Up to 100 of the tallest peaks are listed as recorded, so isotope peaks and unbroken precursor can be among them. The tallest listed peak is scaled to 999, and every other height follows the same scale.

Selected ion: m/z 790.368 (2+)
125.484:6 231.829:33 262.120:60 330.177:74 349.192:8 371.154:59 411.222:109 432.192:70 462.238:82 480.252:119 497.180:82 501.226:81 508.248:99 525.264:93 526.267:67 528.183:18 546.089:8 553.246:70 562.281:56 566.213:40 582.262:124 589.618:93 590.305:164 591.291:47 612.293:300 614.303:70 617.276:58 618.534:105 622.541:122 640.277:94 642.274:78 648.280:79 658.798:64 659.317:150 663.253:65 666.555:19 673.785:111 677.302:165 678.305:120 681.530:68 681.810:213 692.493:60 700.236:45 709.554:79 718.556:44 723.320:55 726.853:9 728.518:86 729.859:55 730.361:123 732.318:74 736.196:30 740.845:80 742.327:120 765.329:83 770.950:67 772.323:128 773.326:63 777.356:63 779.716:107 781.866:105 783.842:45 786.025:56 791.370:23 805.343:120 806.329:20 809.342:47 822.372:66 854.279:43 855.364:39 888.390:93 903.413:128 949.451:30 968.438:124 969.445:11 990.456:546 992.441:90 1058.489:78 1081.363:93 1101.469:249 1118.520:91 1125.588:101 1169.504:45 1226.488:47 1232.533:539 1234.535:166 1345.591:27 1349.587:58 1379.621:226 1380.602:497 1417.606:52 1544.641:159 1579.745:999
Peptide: VTFNQSYQSNTYK
How sure: firm, 99%
Could also be: -
PTMs: none | Monoisotopic mass: 1578.7314 Da | Intensity explained: 37% | Bonds covered: 9 of 12 | Precursor neutral mass: 1578.721 Da | Residues whose order the peaks leave open: Y7-Q8, T11-K13
Fragment matches: 330.177: b(3)-H2O; 411.222: y(3); 462.238: b(4); 508.248: y(4)-NH3; 525.264: y(4); 526.267: y(4) 13C; 590.305: b(5); 612.293: y(5); 659.317: b(6)-H2O; 681.810: y(11)-NH3^2; 723.320: y(6)-NH3; 732.318: y(12)-NH3^2; 740.845: y(12)^2; 781.866: precursor-NH3^2; 822.372: b(7)-H2O; 903.413: y(7); 968.438: b(8); 969.445: b(8) 13C; 990.456: y(8); 1101.469: y(9)-NH3; 1118.520: y(9); 1169.504: b(10); 1232.533: y(10); 1379.621: y(11)

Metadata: Proteolysis: trypsin. The experiment used timsTOF Pro as its mass spectrometer.